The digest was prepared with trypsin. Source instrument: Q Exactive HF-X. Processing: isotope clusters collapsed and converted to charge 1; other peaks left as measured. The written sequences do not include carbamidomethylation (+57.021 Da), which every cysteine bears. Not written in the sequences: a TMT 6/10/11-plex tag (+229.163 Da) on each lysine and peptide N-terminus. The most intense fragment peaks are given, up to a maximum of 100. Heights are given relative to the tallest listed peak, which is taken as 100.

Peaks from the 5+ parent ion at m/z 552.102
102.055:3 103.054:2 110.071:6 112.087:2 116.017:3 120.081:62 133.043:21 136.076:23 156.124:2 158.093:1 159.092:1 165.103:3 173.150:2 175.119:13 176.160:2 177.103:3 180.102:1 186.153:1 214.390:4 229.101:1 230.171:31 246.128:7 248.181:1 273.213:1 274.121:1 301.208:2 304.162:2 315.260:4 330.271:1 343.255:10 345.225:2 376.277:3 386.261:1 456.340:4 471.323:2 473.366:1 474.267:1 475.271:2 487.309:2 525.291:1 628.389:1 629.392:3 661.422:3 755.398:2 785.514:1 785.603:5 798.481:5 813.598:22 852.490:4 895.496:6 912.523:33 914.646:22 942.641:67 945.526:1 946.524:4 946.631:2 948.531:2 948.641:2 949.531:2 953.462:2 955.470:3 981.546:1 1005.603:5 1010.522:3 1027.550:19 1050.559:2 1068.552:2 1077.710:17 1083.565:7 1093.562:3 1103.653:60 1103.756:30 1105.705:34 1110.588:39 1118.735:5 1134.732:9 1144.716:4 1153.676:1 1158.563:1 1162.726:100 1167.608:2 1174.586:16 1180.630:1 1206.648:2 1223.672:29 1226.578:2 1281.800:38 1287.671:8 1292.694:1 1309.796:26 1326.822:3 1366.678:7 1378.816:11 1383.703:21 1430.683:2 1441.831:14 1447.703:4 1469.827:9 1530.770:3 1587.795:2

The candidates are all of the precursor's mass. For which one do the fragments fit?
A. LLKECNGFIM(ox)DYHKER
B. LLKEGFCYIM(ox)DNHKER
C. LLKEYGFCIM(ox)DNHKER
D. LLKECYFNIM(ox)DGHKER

C
Matches (b and y ions) = 8 for A, 13 for B, 17 for C and 8 for D.

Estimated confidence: 99%
Fragment annotation:
m/z 175.119: y1
m/z 304.162: y2
m/z 661.422: y3
m/z 798.481: y4
m/z 912.523: y5
m/z 1027.550: y6
m/z 1174.586: y7
m/z 1287.671: y8
m/z 1447.703: y9
m/z 343.255: b1
m/z 456.340: b2
m/z 813.598: b3
m/z 942.641: b4
m/z 1105.705: b5
m/z 1162.726: b6
m/z 1309.796: b7
m/z 1469.827: b8
m/z 158.093: y1-NH3
m/z 895.496: y5-NH3
m/z 1010.522: y6-NH3
m/z 1110.588: y7-CH4SO
m/z 1223.672: y8-CH4SO
m/z 1383.703: y9-CH4SO
m/z 1430.683: y9-NH3
m/z 1530.770: y10-CH4SO
m/z 1587.795: y11-CH4SO
m/z 1144.716: b6-H2O
m/z 315.260: a1
m/z 785.603: a3
m/z 914.646: a4
m/z 1077.710: a5
m/z 1134.732: a6
m/z 1281.800: a7
m/z 1441.831: a8
m/z 246.128: internal CI-CO
m/z 274.121: internal CI
m/z 487.309: internal KE
m/z 102.055: immonium E
m/z 110.071: immonium H
m/z 112.087: immonium R-NH3
m/z 120.081: immonium F
m/z 133.043: immonium C(cam)
m/z 136.076: immonium Y
m/z 230.171: whole tag